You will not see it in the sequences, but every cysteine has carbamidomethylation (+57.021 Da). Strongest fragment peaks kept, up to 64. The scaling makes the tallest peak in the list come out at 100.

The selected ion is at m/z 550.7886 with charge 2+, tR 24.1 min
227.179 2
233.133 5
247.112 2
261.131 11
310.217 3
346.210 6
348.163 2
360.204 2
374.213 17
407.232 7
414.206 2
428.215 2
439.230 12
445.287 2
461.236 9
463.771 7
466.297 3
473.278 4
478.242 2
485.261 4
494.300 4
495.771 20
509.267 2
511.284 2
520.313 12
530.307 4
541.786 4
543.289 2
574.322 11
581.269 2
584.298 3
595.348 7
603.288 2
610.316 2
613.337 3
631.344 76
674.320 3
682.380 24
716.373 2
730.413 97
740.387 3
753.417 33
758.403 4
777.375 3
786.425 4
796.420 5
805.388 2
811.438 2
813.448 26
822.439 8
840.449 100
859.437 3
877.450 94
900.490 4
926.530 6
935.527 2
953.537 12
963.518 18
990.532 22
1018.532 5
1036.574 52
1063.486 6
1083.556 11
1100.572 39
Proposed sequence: M(ox)LSASTFSLK (prob. 99%)
Elemental formula: C48H81N11O16S
Backbone bonds with an ion: 6 of 9
Order not shown by the fragments: F7-K10
Peak identities: 840.449 = y8, 1100.572 = precursor, 753.417 = y7, 682.380 = y6, 953.537 = y9, 261.131 = b2, 822.439 = y8-H2O, 595.348 = y5, 233.133 = a2, 494.300 = y4, 541.786 = precursor-H2O++, 348.163 = b3, 935.527 = y9-H2O

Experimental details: Sample species: Phytophthora nicotianae. The study asks which membrane proteins of Phytophthora parasitica zoospores could mediate environmental sensing, and whether they are polarized between flagella and cell body. Flagella and cell bodies were separated by vortexing, enriched for membrane proteins, gel-fractionated into bands and analysed by label-free LC-MS/MS in four biological replicates per fraction. Sample conditions: material: zoospore flagella membrane fraction; time: zoospore stage; medium: V8 liquid medium, then 2% water agar for 7 days, zoospores released in water; extract: membrane-enriched (Mem-PER), SDS-PAGE gel band in-gel tryptic digest. Digestion enzyme: trypsin. Spectra were acquired on timsTOF Pro.